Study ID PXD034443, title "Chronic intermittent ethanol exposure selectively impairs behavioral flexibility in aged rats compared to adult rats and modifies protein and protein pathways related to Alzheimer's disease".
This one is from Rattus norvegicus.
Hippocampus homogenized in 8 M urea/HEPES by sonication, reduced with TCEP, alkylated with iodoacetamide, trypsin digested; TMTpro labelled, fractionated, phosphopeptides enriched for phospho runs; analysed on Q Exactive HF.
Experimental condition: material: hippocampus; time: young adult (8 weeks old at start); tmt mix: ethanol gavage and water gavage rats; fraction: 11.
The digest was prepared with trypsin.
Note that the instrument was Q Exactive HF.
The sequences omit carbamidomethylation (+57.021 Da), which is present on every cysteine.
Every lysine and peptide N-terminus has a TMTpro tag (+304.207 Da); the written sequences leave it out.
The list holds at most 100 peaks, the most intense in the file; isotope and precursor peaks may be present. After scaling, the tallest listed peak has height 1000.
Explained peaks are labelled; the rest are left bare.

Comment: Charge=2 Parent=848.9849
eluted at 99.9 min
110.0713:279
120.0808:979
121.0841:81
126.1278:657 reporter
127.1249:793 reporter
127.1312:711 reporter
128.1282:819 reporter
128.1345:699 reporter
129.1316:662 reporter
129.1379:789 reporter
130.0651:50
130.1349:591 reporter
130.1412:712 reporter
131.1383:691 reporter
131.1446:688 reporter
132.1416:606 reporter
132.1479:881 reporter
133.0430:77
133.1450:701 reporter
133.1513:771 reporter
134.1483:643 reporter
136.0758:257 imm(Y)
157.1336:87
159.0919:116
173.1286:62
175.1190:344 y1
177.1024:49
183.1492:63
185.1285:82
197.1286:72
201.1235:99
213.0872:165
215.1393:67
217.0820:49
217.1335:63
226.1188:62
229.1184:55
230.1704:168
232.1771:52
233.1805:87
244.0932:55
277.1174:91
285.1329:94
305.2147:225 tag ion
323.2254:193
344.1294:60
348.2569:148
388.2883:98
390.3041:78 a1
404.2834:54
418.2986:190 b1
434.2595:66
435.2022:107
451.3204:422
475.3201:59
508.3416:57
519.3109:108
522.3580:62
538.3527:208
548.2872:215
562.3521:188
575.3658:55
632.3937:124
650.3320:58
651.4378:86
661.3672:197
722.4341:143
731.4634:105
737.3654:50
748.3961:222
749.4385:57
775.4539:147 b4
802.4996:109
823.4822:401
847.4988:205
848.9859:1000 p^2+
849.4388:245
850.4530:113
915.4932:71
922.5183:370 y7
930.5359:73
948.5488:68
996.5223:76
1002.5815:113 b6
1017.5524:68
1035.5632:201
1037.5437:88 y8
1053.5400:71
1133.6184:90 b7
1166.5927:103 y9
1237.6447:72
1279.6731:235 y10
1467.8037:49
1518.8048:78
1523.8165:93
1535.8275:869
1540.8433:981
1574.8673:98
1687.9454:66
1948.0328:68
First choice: ILEDLNMLYIR
Estimated probability: 99%
Also possible: -
PTMs: only the fixed ones
Calculated mass: 1695.9554 Da
Error: -0.1 ppm
Intensity explained: 59%
Source protein: Rhotekin (Rtkn, Q6V7V2)
Organism: Rattus norvegicus
Observed mass: 1695.955 Da
Order taken from the database: L5-N6, L8-I10